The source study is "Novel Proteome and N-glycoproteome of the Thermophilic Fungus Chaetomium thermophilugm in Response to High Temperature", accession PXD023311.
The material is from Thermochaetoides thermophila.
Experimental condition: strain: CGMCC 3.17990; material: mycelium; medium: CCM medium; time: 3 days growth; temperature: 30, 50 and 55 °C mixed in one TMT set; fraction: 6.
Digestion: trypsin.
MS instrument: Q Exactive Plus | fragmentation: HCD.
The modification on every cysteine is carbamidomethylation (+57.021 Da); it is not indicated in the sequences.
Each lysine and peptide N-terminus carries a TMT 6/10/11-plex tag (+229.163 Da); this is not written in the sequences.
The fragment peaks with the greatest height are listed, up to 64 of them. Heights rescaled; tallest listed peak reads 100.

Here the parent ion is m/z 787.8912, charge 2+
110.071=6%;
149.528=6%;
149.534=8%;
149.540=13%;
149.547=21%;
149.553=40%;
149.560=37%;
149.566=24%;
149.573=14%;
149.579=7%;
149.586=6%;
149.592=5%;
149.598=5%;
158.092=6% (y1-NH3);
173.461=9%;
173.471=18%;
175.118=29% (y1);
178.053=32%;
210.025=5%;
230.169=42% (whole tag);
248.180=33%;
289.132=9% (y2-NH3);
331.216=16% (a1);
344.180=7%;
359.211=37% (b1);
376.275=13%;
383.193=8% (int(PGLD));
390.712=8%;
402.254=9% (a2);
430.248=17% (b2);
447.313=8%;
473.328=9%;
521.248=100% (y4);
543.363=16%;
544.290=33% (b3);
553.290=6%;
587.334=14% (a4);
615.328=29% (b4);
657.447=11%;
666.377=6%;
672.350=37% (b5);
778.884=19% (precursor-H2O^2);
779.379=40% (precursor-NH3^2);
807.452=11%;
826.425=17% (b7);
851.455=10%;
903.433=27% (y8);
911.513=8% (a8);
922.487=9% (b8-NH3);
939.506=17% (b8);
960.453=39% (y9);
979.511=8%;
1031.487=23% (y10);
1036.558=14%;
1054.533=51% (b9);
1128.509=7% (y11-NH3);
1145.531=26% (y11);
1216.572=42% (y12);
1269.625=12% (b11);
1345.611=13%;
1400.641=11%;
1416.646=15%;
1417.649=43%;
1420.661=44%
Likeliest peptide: EANAGPGLDSQMR (confident, 99%)
Modifications: only the fixed ones; Chemical formula: C61[13C]4H108N19[15N]O23S; Calculated mass: 1573.7721 Da; Share of listed intensity explained: 57%; Bond coverage: 10 of 12; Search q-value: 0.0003; Protein: Glycogen debranching enzyme (CTHT_0056040, G0SC60); Measured neutral mass: 1573.768 Da